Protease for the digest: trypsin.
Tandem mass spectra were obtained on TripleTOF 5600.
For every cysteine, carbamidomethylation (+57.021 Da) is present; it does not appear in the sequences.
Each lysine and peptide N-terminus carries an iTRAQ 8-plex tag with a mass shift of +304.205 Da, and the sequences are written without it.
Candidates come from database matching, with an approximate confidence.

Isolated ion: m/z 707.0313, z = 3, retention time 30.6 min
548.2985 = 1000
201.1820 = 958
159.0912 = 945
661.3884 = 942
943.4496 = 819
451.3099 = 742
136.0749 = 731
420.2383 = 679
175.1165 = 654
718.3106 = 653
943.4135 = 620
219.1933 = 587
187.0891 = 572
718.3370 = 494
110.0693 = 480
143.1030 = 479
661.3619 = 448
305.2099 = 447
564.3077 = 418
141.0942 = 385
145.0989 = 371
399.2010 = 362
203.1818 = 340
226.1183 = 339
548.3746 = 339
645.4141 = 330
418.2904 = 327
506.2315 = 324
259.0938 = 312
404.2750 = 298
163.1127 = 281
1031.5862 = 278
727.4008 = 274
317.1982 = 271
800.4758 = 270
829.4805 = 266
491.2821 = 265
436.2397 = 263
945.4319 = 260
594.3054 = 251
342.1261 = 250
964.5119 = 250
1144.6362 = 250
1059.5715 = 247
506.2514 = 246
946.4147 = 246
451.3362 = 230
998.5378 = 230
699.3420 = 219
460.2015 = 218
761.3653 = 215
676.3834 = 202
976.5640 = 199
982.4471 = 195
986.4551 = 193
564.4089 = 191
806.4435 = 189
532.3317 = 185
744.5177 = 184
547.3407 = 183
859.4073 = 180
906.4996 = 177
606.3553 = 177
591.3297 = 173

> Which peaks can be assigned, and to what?
175.1165 (y(1) +R); 506.2315 (y(4) +EAM); 718.3106 (y(6) +PD); 943.4135 (y(8) +PQ); 420.2383 (b(1) +D); 548.2985 (b(2) +Q); 661.3884 (b(3) +I); 829.4805 (b(5) +PA); 1059.5715 (b(7)-H2O); 342.1261 (int. PDE); 305.2099 (intact tag)

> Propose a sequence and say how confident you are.
- DQIPAFTVPQPDEAMR - firm, 99%

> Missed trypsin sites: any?
None.

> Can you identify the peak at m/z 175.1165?
At m/z 175.1165 the ion is y(1), which denotes the last residue (R), charge 1+.

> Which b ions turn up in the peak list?
b1, b2, b3 and b5.